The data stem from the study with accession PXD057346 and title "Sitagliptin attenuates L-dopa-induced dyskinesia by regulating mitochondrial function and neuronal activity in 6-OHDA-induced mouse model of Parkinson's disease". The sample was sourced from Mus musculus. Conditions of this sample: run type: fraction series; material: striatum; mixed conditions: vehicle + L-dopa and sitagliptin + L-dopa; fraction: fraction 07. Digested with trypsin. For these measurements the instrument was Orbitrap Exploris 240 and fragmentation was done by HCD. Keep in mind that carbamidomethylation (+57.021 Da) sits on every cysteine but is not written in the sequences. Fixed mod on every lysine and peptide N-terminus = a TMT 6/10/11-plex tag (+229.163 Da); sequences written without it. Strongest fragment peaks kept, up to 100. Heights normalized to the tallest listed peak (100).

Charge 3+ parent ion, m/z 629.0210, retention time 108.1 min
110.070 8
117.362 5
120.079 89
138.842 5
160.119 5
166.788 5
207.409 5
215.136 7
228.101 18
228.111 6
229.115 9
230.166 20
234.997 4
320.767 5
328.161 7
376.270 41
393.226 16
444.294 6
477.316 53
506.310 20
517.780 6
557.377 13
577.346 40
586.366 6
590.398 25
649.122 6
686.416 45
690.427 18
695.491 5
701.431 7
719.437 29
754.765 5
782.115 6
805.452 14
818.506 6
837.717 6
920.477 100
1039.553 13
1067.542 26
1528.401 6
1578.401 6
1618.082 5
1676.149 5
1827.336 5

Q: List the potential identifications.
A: YIALDDFVELTK [near certain]

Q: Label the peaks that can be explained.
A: [(120.079, "immonium F"), (215.136, "int(LT)"), (229.115, "int(LD)"), (230.166, "whole tag"), (376.270, "y1"), (393.226, "b1"), (477.316, "y2"), (506.310, "b2"), (577.346, "b3"), (590.398, "y3"), (690.427, "b4"), (701.431, "y4-H2O"), (719.437, "y4"), (805.452, "b5"), (818.506, "y5"), (920.477, "b6"), (1039.553, "a7"), (1067.542, "b7")]

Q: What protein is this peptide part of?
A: Wolframin (Wfs1, P56695), residues 242 to 253.